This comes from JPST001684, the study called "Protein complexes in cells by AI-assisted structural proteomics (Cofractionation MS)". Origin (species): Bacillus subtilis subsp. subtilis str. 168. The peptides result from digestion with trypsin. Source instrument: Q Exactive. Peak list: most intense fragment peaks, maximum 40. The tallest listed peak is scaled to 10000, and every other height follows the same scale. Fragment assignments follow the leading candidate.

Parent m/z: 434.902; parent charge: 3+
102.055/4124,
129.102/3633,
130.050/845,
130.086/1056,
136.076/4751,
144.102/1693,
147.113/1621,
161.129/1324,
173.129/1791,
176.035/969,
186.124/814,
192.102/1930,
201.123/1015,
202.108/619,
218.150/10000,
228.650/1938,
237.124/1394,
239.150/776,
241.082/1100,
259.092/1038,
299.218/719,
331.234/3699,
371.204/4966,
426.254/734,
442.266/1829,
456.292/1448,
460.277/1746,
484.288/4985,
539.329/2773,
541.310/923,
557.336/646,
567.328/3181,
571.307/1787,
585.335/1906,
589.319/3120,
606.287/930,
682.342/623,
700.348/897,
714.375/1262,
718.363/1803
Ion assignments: none made
Peptide matches: unidentified
Neutral mass: 1301.684 Da